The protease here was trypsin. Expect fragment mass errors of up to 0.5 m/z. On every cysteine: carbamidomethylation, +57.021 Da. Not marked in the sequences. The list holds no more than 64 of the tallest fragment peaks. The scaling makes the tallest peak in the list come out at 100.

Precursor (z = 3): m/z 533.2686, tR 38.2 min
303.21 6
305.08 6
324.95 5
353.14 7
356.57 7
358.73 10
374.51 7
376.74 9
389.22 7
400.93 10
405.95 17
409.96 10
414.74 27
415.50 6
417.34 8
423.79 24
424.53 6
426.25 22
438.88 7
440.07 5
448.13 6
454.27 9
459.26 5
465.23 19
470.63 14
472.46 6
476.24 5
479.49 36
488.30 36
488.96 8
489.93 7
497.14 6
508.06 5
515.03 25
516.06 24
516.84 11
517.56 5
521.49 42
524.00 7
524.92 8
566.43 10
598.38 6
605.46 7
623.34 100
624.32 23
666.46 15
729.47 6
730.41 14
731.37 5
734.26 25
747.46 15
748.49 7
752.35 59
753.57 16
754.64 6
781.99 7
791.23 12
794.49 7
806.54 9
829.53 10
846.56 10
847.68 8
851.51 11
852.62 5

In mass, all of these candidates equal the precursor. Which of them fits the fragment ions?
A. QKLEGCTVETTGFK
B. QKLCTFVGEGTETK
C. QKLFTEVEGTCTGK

The answer is C, QKLFTEVEGTCTGK.

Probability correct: 0.99
Ions assigned:
465.23,y4
566.43,y5
623.34,y6
752.35,y7
376.74,y7^2
851.51,y8
426.25,y8^2
747.46,b6
846.56,b7
423.79,b7^2
488.30,b8^2
729.47,b6-H2O
730.41,b6-NH3
414.74,b7-H2O^2
479.49,b8-H2O^2
624.32,y6 13C
731.37,b6-NH3 13C
748.49,b6 13C
852.62,y8 13C